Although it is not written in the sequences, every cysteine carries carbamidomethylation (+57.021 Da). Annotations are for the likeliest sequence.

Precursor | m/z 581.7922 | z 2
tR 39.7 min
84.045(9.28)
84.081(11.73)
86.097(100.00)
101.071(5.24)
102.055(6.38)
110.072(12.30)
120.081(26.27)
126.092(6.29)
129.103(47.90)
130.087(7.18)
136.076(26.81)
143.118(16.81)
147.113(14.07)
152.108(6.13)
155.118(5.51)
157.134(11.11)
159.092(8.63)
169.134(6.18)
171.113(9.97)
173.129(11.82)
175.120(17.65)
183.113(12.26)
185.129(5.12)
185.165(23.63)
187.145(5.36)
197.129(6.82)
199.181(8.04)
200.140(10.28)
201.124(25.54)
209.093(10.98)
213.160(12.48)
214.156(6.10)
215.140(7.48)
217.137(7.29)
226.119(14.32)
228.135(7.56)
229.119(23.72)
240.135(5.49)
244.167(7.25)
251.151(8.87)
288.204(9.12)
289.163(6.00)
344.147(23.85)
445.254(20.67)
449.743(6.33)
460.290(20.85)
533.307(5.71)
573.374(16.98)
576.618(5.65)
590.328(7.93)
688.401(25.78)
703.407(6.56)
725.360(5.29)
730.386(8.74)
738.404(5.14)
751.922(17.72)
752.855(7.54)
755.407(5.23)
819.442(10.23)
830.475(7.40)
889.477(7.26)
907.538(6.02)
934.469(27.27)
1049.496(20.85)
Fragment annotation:
175.120 → y(1) +R
460.290 → y(4) +SVV
573.374 → y(5) +I
688.401 → y(6) +D
819.442 → y(7) +M
934.469 → y(8) +D
1049.496 → y(9) +D
229.119 → b(2) +ID
344.147 → b(3) +D
201.124 → a(2)
86.097 → immonium L/I
Hits: {"IDDMDISVVR": 0.99}
Mods: none | Elemental formula: C48H83N13O18S | Precursor error: -0.1 ppm | Share of listed intensity explained: 36% | Observed mass: 1161.570 Da | Residues the ladder does not order: S7-V9

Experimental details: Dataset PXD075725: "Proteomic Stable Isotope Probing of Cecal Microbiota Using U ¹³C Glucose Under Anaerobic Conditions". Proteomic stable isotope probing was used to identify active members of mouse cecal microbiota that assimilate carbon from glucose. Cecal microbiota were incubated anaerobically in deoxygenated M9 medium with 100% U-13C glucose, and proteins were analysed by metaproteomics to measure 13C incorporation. Conditions of this sample: organism: mouse cecal microbiota; treatment: 100% U-13C glucose labelling; medium: deoxygenated M9 medium with 0.3 g/L sodium thioglycolate; setting: anaerobic incubation. Proteolysis: trypsin. Data were collected with HCD fragmentation on Orbitrap Fusion Lumos.